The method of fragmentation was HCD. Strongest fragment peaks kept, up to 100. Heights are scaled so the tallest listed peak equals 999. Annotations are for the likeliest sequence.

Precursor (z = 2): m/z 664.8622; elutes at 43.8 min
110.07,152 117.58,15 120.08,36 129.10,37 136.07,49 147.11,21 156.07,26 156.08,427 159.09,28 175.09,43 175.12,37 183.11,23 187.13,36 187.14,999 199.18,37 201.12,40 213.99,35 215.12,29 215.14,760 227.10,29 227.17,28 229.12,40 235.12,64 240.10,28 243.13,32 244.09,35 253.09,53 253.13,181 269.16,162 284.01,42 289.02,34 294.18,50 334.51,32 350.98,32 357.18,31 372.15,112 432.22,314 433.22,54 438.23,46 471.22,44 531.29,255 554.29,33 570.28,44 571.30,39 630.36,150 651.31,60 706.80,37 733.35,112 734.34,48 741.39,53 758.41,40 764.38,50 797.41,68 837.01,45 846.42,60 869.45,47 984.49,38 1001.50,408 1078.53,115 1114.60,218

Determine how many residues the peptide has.
11 residues.

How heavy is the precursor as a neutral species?
With 1.00728 as the proton mass, (m/z − 1.00728) × 2 = 1327.710 Da.

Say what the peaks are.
{"a2": 187.14, "b2": 215.14, "y1": 156.08, "y8": 1001.50, "y3": 432.22, "y4": 531.29, "y9": 1114.60, "y2": 269.16, "immonium H": 110.07, "y5": 630.36, "int DQQ": 372.15, "y6-NH3": 741.39, "immonium Y": 136.07, "y7-NH3": 869.45, "int DQQV": 471.22, "int ID-CO": 201.12, "y6": 758.41, "int ID": 229.12, "b5": 571.30, "int LI-CO": 199.18, "int DQ": 244.09, "int IDQ": 357.18, "int LI": 227.17}

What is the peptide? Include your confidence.
1. TLIDQQVVYIH (prob. 0.99)